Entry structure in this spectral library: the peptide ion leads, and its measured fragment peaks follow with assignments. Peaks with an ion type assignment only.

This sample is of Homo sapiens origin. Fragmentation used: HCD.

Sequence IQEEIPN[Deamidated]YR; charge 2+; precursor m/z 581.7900
136.076 2 Y immonium
175.119 6 y1
213.087 3 internal PN[Deamidated]
214.155 3 a2
225.123 14 b2-17
241.081 4 internal EE-18
242.150 29 b2
258.108 5 internal QE
259.091 4 internal EE
321.154 2 y2-17
338.182 83 y2
343.197 7 a3
354.165 2 b3-17
371.192 7 b3
387.150 5 internal QEE
455.212 3 internal EIPN[Deamidated]
482.225 3 b4-18
483.213 2 b4-17
500.234 10 b4
516.243 13 y8-18(2+)
533.232 6 y4-17
550.261 44 y4
663.344 19 y5
792.387 18 y6
903.422 6 y7-18
921.432 100 y7
1032.463 12 y8-17
1049.490 7 y8
Posterior probability: 0.99

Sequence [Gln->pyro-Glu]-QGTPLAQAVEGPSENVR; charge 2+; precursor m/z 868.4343
171.112 6 internal AV
175.118 14 y1
183.149 11 internal PL-28
200.102 5 internal AQ
211.143 6 internal PL
244.092 7 internal EN
282.180 7 internal PLA
339.166 16 a4
349.148 7 b4-18
357.176 20 internal AVEG
367.160 32 b4
383.190 8 internal VEGP
388.228 11 y3
428.213 31 internal QAVE
452.249 42 a5
480.244 52 b5
551.282 47 b6
580.343 5 internal PLAQAV
584.293 6 y11-18(2+)
679.338 7 b7
701.355 28 y6
732.367 9 b8-18
733.882 14 y14(2+)
750.376 44 b8
758.378 100 y7
887.419 81 y8
986.488 48 y9
1057.524 66 y10
1168.559 15 y11-17
1185.583 44 y11
1256.620 40 y12
Posterior probability: 0.99

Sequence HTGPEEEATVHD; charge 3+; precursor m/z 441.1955
102.055 100 E immonium
110.072 62 H immonium
155.081 9 internal GP
173.092 5 internal AT
173.128 11 internal TV-28
197.098 8 b4(2+)
201.123 60 internal TV
227.102 5 internal PE
231.097 6 internal EE-28
237.135 7 internal VH
239.114 28 b2
241.082 20 internal EE-18
253.093 10 y2-18
259.093 10 internal EE
271.104 98 y2
278.125 6 b3-18
284.124 5 internal GPE
296.135 61 b3
338.181 6 internal TVH
370.172 21 y3
393.188 6 b4
409.220 7 internal ATVH
471.221 24 y4
504.220 13 b5-18
522.231 48 b5
524.249 7 y5-18
542.258 32 y5
633.262 14 b6-18
651.273 26 b6
671.299 13 y6
762.304 5 b7-18
780.318 8 b7
800.341 5 y7
Posterior probability: 0.99

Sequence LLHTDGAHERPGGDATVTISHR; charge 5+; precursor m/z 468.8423
175.119 16 y1
187.144 9 internal TI-28
199.180 35 a2
200.109 7 y3(2+)
215.139 7 internal TI
225.098 4 internal SH
227.175 9 b2
256.650 7 y4(2+)
307.174 11 y5(2+)
312.178 13 y2
364.233 8 b3
382.183 4 y3-17
399.209 100 y3
423.608 5 y20(5+)
423.807 5 y20(5+) 13C
424.008 4 y20(5+) 13C2
486.235 9 b14(3+)
509.915 10 b15(3+)
510.249 12 b15(3+) 13C
512.294 51 y4
543.597 17 b16(3+)
580.309 5 b5
613.341 55 y5
728.849 15 b14(2+)
764.368 25 b15(2+)
805.887 31 b16-18(2+)
814.891 30 b16(2+)
864.425 7 b17(2+)
Posterior probability: 0.99